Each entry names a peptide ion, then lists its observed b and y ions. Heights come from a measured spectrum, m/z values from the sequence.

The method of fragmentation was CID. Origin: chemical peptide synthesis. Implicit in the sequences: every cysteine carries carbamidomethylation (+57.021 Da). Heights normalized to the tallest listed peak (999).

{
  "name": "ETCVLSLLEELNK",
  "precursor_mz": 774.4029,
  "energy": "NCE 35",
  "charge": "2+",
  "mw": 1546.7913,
  "peaks": [[231.098, 9, "b2"], [261.156, 109, "y2"], [373.208, 180, "y6 2+"], [374.240, 133, "y3"], [391.128, 43, "b3"], [429.750, 4, "y7 2+"], [473.266, 80, "y8 2+"], [490.197, 93, "b4"], [503.282, 384, "y4"], [529.808, 8, "y9 2+"], [579.342, 10, "y10 2+"], [603.281, 184, "b5"], [632.325, 614, "y5"], [659.358, 181, "y11 2+"], [690.313, 71, "b6"], [709.882, 42, "y12 2+"], [745.409, 812, "y6"], [803.397, 174, "b7"], [858.493, 342, "y7"], [916.481, 236, "b8"], [945.525, 999, "y8"], [1045.523, 165, "b9"], [1058.609, 663, "y9"], [1157.678, 175, "y10"], [1174.566, 107, "b10"], [1287.650, 161, "b11"], [1317.708, 73, "y11"], [1401.693, 72, "b12"], [1418.756, 1, "y12"]]
}

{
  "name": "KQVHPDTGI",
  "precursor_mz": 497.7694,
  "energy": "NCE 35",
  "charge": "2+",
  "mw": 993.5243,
  "peaks": [[189.123, 77, "y2"], [247.148, 20, "b4 2+"], [257.161, 17, "b2"], [290.171, 142, "y3"], [320.158, 29, "y6 2+"], [353.188, 210, "b6 2+"], [356.229, 225, "b3"], [369.693, 165, "y7 2+"], [403.711, 248, "b7 2+"], [405.198, 154, "y4"], [432.222, 999, "b8 2+"], [493.288, 637, "b4"], [502.251, 55, "y5"], [590.341, 21, "b5"], [639.310, 220, "y6"], [705.368, 307, "b6"], [738.378, 92, "y7"], [806.416, 100, "b7"], [863.437, 102, "b8"], [866.437, 187, "y8"]]
}

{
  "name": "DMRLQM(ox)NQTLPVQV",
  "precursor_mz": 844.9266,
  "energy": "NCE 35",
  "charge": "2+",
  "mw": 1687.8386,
  "peaks": [[246.145, 14, "y2"], [247.075, 2, "b2"], [345.213, 4, "y3"], [403.176, 11, "b3"], [442.266, 476, "y4"], [453.202, 3, "b7 2+"], [516.260, 18, "b4"], [517.231, 15, "b8 2+"], [555.350, 46, "y5"], [624.297, 14, "b10 2+"], [644.318, 23, "b5"], [656.398, 25, "y6"], [672.824, 17, "b11 2+"], [721.893, 22, "y12 2+"], [722.358, 42, "b12 2+"], [784.456, 16, "y7"], [786.387, 158, "b13 2+"], [787.413, 124, "y13 2+"], [791.354, 25, "b6"], [898.499, 11, "y8"], [905.397, 12, "b7"], [1033.455, 40, "b8"], [1045.535, 11, "y9"], [1134.503, 49, "b9"], [1173.593, 11, "y10"], [1247.587, 999, "b10"], [1286.677, 11, "y11"], [1344.640, 1, "b11"], [1442.778, 1, "y12"], [1443.708, 75, "b12"]]
}

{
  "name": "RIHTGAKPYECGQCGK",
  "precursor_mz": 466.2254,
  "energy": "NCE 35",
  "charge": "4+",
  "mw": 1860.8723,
  "peaks": [[136.422, 13, "b3 3+"], [147.113, 17, "y1"], [170.105, 19, "b4 3+"], [182.586, 11, "y3 2+"], [189.112, 2, "b5 3+"], [204.129, 73, "b3 2+"], [204.134, 73, "y2"], [246.615, 11, "y4 2+"], [254.653, 43, "b4 2+"], [270.192, 47, "b2"], [275.126, 13, "y5 2+"], [283.164, 12, "b5 2+"], [318.682, 29, "b6 2+"], [342.194, 13, "b9 3+"], [355.141, 150, "y6 2+"], [364.165, 306, "y3"], [382.730, 29, "b7 2+"], [385.209, 117, "b10 3+"], [407.251, 180, "b3"], [409.515, 29, "y10 3+"], [431.256, 60, "b8 2+"], [433.194, 101, "y11 3+"], [438.552, 49, "b11 3+"], [452.201, 143, "y12 3+"], [457.559, 999, "b12 3+"], [485.883, 54, "y13 3+"], [492.223, 40, "y4"], [500.246, 83, "b13 3+"], [501.194, 34, "y8 2+"], [508.299, 14, "b4"], [512.788, 31, "b9 2+"], [549.245, 367, "y5"], [549.721, 367, "y9 2+"], [553.589, 49, "b14 3+"], [565.320, 21, "b5"], [569.264, 43, "y15 3+"], [572.596, 65, "b15 3+"], [577.309, 402, "b10 2+"], [613.768, 42, "y10 2+"], [636.358, 20, "b6"], [649.287, 109, "y11 2+"], [657.325, 20, "b11 2+"], [677.798, 223, "y12 2+"], [685.835, 41, "b12 2+"], [709.276, 263, "y6"], [728.321, 127, "y13 2+"], [749.865, 29, "b13 2+"], [764.453, 7, "b7"], [838.318, 46, "y7"], [858.391, 2, "b15 2+"], [861.505, 1, "b8"], [1001.382, 5, "y8"], [1024.569, 1, "b9"], [1098.434, 27, "y9"], [1153.611, 1, "b10"]]
}